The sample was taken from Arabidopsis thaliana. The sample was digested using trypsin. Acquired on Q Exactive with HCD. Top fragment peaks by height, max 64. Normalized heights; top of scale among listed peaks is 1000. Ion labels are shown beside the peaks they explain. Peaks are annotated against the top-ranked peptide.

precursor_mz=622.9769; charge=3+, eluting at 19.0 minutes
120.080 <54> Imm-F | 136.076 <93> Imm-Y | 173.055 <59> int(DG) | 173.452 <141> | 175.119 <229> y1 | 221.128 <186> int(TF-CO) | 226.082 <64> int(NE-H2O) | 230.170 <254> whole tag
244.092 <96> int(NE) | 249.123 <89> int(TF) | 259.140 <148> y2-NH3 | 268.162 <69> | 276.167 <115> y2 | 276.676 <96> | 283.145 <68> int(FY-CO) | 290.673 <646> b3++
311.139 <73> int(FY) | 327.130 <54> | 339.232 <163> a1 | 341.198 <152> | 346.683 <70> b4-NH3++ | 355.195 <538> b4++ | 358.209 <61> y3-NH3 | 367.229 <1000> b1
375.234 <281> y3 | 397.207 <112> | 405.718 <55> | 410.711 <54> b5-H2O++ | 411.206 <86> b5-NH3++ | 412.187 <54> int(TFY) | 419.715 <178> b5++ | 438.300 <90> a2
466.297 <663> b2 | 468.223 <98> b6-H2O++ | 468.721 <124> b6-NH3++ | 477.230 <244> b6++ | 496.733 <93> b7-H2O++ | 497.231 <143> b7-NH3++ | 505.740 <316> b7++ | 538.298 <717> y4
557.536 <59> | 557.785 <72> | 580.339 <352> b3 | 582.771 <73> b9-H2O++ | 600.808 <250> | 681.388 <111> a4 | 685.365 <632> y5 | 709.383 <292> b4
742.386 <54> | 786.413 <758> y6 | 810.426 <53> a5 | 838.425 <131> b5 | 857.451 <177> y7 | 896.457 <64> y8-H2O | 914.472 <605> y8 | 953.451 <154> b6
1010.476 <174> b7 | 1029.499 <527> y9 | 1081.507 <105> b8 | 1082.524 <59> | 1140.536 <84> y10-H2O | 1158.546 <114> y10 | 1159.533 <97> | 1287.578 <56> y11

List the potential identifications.
(tmt)-HVNEEDGATFYVTR 99%

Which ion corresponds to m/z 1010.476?
m/z 1010.476 is labelled b7, which refers to the first 7 residues (HVNEEDG), charge 1+.